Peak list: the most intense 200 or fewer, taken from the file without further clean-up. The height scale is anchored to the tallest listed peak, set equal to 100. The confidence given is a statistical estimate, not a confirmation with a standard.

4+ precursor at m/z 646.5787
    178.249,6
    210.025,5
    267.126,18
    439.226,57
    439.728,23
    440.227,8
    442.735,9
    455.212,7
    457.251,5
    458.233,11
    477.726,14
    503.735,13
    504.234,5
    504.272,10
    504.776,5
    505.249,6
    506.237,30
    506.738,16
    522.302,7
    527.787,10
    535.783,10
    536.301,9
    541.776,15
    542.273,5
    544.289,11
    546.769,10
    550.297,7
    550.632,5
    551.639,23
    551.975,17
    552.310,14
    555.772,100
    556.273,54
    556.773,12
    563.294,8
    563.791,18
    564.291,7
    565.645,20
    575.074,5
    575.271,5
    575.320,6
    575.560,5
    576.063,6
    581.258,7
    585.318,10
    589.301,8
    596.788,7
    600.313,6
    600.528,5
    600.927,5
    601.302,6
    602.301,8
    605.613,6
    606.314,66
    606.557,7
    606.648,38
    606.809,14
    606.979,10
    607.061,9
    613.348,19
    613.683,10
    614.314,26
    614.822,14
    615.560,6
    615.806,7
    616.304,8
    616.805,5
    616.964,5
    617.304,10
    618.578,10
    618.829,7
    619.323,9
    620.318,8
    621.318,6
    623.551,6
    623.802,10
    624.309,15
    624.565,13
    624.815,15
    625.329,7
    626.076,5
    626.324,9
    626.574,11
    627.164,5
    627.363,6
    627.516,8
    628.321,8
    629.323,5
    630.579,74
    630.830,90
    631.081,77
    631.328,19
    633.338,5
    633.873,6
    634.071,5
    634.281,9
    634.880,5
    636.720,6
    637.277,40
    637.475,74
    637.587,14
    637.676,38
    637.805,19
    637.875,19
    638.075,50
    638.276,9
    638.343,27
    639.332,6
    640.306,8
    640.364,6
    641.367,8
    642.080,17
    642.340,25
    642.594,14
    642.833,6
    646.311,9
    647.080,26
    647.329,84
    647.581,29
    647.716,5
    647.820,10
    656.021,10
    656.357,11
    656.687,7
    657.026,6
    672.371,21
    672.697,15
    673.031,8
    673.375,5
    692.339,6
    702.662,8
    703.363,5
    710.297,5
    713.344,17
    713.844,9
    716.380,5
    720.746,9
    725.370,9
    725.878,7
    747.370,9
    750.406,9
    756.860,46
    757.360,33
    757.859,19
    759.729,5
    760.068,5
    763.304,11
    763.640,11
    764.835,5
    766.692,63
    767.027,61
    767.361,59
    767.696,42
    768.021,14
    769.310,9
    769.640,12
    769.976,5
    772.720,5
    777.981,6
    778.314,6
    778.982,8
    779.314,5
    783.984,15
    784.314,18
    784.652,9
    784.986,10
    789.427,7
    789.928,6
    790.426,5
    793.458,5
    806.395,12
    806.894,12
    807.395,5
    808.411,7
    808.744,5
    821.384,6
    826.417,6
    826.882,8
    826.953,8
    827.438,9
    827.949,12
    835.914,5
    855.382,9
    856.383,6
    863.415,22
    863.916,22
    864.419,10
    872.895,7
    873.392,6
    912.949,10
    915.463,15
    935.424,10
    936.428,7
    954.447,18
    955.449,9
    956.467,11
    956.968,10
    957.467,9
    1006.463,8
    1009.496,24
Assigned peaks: 563.294 y5, 692.339 y6 +E, 821.384 y7 +E, 935.424 y8 +N, 1006.463 y9 +A, 503.735 y9^2, 713.344 y13^2, 756.860 y14^2 +S, 806.395 y15^2 +V, 863.415 y16^2 +N, 912.949 y17^2 +V, 956.467 y18^2 +S, 457.251 b4, 544.289 b5 +S, 536.301 b10^2, 725.370 b14^2, 789.427 b15^2 +K, 550.297 b16^3 +A, 808.411 b22^3, 527.787 b10-17^2, 630.579 precursor-64^4, 642.080 precursor-18^4, 504.234 y9^2 isotope, 550.632 b16^3 isotope, 630.830 precursor-64^4 isotope, 631.081 precursor-64^4 2nd isotope, 631.328 precursor-64^4 3rd isotope, 713.844 y13^2 isotope, 725.878 b14^2 isotope, 757.360 y14^2 isotope, 757.859 y14^2 2nd isotope, 789.928 b15^2 isotope, 790.426 b15^2 2nd isotope, 806.894 y15^2 isotope, 807.395 y15^2 2nd isotope, 808.744 b22^3 isotope, 863.916 y16^2 isotope, 864.419 y16^2 2nd isotope, 936.428 y8 isotope, 956.968 y18^2 isotope, 957.467 y18^2 2nd isotope
Proposed sequence: RSVNSKSVNVSFGSKANEERVM[+15.9949]AA
Probability: 90%
Lower-ranked matches: n/a
Formula: C106H179N35O38S
Calculated mass: 2582.2871 Da
Explained intensity: 23%
Bonds covered: 15 of 23
Protein's organism: Chlamydomonas reinhardtii

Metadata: Origin (species): Chlamydomonas reinhardtii. Experimental condition: run type: fraction series; strain: UTEX 90; material: whole-cell native extract; treatment: DSSO crosslinking (0.5 mM, 1 hour); extract: size exclusion chromatography fraction of native extract; fraction: SEC fraction 15. Proteins were cut into peptides with chymotrypsin. Acquisition: CID on Orbitrap Fusion Lumos.